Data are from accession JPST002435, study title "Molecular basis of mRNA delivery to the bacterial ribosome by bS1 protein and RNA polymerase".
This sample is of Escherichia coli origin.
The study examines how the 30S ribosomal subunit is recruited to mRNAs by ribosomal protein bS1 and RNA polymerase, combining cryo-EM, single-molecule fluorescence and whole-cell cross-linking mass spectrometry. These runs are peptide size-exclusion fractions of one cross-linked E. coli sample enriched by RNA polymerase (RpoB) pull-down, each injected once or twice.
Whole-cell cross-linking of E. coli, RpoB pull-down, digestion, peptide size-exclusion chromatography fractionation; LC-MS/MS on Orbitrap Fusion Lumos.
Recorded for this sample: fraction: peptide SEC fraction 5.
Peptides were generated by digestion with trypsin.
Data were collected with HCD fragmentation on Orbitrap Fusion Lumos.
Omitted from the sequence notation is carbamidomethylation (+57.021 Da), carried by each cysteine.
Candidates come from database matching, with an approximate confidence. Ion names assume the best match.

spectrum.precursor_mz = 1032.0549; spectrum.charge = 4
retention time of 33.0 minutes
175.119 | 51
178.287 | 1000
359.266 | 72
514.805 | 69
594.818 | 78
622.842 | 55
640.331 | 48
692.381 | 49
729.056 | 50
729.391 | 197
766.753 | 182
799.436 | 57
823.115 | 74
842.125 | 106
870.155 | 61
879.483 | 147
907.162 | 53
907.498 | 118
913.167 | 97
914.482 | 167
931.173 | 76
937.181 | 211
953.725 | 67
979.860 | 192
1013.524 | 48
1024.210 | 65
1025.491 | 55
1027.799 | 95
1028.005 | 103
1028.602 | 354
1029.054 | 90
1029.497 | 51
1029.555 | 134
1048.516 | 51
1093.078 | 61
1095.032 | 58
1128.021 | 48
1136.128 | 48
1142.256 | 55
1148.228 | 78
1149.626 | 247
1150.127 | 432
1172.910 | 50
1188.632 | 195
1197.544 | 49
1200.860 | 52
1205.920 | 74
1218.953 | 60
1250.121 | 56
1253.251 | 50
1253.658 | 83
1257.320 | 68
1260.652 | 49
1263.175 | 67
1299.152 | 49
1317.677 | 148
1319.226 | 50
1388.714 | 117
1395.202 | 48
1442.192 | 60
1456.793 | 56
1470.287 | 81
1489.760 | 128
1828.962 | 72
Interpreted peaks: 1150.127 is b22++ 13C | 1028.602 is y9 | 1149.626 is b22++ | 1188.632 is y10 | 979.860 is b29+++ | 766.753 is b22+++ | 914.482 is y17++ | 1317.677 is y11 | 879.483 is b26+++ | 1029.555 is b20++ 13C | 1489.760 is y13 | 1388.714 is y12 | 913.167 is b27+++ | 1027.799 is precursor-NH3++++ | 1029.054 is b20++ | 1253.658 is b25-NH3++ | 594.818 is y10++ | 359.266 is y3 | 514.805 is y9++ | 1093.078 is b21++ | 729.056 is b21+++
What it could be:
  AAVKGNVINLSLGFSHPVDHQLPAGITAECPTQTEIVLK: 60%
Neutral mass: 4124.190 Da